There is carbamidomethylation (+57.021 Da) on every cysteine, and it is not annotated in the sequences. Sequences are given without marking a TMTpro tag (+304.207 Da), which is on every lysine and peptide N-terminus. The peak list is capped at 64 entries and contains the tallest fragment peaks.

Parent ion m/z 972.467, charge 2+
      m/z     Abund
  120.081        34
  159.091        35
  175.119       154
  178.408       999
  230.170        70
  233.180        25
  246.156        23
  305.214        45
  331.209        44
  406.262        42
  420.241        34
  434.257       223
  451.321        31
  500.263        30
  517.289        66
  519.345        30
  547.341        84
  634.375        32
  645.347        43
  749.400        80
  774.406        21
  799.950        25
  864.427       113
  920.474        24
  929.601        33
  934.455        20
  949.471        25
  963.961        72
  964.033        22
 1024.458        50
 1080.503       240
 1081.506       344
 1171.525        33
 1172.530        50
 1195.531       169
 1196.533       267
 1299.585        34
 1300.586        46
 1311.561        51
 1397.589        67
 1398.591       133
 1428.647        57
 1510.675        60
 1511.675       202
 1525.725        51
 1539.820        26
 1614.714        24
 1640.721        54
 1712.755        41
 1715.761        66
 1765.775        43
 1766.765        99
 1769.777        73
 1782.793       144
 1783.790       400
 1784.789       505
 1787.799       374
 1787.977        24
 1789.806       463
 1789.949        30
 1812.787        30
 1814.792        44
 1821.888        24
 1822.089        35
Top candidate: ELSDDCFQQWGVR
Est. probability: 0.99
Modifications: only the fixed ones
Elemental formula: C78[13C]7H127N21[15N]2O27S
Monoisotopic mass: 1942.9168 Da
Matched intensity: 27%
Backbone bonds with an ion: 11 of 12
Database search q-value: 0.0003
Source protein: Lysosomal Pro-X carboxypeptidase (PRCP, P42785)
Organism: Homo sapiens
Neutral mass: 1942.919 Da
Annotated peaks: 120.08 -> imm. F, 159.09 -> imm. W, 175.12 -> y1, 305.21 -> whole tag, 331.21 -> y3, 406.26 -> a1, 434.26 -> b1, 500.26 -> y4-NH3, 517.29 -> y4, 519.35 -> a2, 547.34 -> b2, 634.38 -> b3, 645.35 -> y5, 749.40 -> b4, 864.43 -> b5, 920.47 -> y7, 963.96 -> precursor-NH3++, 1024.46 -> b6, 1080.50 -> y8, 1171.53 -> b7, 1195.53 -> y9, 1299.59 -> b8, 1300.59 -> b8 isotope, 1397.59 -> y11, 1510.68 -> y12

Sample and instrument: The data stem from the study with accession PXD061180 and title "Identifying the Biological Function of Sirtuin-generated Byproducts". Source species: Homo sapiens. Sample details: strain: HCT116; material: cell lysate; extract: soluble fraction after 48-58 °C heat gradient; multiplexed treatments: water control, O-acetyl-ADP-ribose, ADP-ribose, nicotinamide, NAD, AMP (1 mM each). The proteins underwent trypsin digestion. MS/MS on Orbitrap Fusion Lumos, fragmentation by HCD.